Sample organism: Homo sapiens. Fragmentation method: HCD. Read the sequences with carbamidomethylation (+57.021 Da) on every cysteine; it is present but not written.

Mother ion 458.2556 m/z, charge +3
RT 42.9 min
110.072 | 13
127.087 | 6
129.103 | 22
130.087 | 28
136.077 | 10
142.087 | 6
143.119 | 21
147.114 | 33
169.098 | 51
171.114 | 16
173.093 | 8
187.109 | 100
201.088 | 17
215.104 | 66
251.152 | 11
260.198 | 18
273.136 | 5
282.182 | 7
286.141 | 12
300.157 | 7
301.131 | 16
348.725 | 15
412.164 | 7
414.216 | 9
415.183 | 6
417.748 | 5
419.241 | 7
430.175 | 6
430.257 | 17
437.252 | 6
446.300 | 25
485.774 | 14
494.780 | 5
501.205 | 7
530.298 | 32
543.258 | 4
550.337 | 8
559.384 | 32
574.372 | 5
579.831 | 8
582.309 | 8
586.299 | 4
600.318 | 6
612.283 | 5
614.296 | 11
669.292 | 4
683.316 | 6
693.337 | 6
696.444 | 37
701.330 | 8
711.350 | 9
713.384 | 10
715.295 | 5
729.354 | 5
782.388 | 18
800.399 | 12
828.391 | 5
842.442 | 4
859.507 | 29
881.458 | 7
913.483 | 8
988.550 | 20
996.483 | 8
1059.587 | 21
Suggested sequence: VDVAEYHLSVIK
Reliability: high, 99%
Mods: none | Formula: C63H101N15O19 | Theoretical neutral mass: 1371.7398 Da | Precursor error: +3.7 ppm | Explained intensity: 74% | Cleavages seen: 9 of 11 | Species: Homo sapiens | Precursor neutral mass: 1371.745 Da | Residues whose order the peaks leave open: V1-D2, S9-V10
Marked peaks:
y1	147.114
y2	260.198
y4	446.300
y5	559.384
y6	696.444
y6^2	348.725
y7	859.507
y7^2	430.257
y8	988.550
y8^2	494.780
y9	1059.587
y9^2	530.298
y10^2	579.831
b2	215.104
y1-18	129.103
y1-17	130.087
y8-18^2	485.774
b9-18	996.483
a2	187.109
int VA-28	143.119
int VA	171.114
int AE-28	173.093
int AE	201.088
int HL	251.152
int YH-28	273.136
int DVA	286.141
int VAE	300.157
int YH	301.131
int EYH-18	412.164
int YHL	414.216
int DVAE	415.183
int EYH	430.175
int HLSV	437.252
int EYHL	543.258
Imm-H	110.072
Imm-Y	136.077